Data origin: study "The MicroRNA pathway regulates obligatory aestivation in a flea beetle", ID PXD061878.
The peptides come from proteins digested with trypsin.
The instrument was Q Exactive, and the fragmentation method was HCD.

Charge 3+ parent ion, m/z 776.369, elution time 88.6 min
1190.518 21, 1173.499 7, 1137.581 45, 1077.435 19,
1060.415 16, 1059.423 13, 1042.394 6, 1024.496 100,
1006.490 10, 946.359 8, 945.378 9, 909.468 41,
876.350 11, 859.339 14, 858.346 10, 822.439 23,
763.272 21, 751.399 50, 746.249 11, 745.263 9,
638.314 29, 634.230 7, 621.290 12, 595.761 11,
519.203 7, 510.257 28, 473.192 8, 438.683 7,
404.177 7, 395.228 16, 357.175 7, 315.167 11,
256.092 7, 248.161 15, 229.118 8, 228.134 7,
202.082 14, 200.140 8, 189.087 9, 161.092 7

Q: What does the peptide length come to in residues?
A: It has 21 residues.

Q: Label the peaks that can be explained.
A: 248.161 -> y2 +TK; 395.228 -> y3 +F; 510.257 -> y4 +D; 638.314 -> y5 +Q; 751.399 -> y6 +L; 822.439 -> y7 +A; 909.468 -> y8 +S; 1024.496 -> y9 +D; 1137.581 -> y10 +L; 189.087 -> b2 +TS; 404.177 -> b4 +NT; 519.203 -> b5 +D; 634.230 -> b6 +D; 763.272 -> b7 +E; 1077.435 -> b10 +LSN; 1190.518 -> b11 +L; 621.290 -> y5-NH3; 1006.490 -> y9-H2O; 745.263 -> b7-H2O; 746.249 -> b7-NH3; 858.346 -> b8-H2O; 859.339 -> b8-NH3; 945.378 -> b9-H2O; 946.359 -> b9-NH3; 1059.423 -> b10-H2O; 1060.415 -> b10-NH3; 1173.499 -> b11-NH3; 161.092 -> a2; 200.140 -> int(NL-CO); 202.082 -> int(SN); 228.134 -> int(NL); 229.118 -> int(LD); 315.167 -> int(LSN); 357.175 -> int(LQD)

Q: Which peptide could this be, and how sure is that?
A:
#1 TSNTDDELSNLLDSALQDFTK (high, 99%)

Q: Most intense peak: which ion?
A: mz=1024.496; ion=y9; description=the last 9 residues (DSALQDFTK), charge 1+